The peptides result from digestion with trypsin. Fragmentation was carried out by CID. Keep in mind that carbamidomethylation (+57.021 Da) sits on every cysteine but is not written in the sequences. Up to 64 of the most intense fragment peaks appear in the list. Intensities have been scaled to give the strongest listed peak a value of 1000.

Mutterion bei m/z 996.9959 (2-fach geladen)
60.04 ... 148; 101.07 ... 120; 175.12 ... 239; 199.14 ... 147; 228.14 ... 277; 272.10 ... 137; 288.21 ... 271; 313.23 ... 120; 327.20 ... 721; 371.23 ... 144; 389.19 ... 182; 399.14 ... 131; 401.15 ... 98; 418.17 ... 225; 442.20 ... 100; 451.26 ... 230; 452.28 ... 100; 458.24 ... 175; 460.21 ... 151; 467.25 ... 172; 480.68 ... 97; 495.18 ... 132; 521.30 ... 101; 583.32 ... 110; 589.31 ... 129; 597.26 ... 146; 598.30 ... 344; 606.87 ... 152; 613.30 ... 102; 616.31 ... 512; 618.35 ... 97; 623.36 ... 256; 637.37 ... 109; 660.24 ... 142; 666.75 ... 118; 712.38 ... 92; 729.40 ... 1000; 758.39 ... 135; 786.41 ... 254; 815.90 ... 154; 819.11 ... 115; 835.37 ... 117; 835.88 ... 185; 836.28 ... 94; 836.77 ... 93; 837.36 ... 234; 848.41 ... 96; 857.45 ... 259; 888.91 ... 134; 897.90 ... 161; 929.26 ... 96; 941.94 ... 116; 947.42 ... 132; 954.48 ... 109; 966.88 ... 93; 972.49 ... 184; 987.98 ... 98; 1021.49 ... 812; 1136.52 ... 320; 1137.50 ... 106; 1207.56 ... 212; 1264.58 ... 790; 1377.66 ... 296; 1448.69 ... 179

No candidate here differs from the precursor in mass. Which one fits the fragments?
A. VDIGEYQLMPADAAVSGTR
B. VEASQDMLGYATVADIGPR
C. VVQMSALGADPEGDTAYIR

C - VVQMSALGADPEGDTAYIR.

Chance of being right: 99%
Peak identities: y1 = 175.12 | y2 = 288.21 | y3 = 451.26 | y5 = 623.36 | y9 = 1021.49 | y10 = 1136.52 | y11 = 1207.56 | y12 = 1264.58 | y13 = 1377.66 | y14 = 1448.69 | b2 = 199.14 | b3 = 327.20 | b4 = 458.24 | b6 = 616.31 | b7 = 729.40 | b8 = 786.41 | b9 = 857.45 | b10 = 972.49 | y17-H2O^2+ = 888.91 | b6-H2O = 598.30 | b7-NH3 = 712.38 | b10-H2O = 954.48 | prec-H2O^2+ = 987.98 | int. VQ = 228.14 | imm. Q = 101.07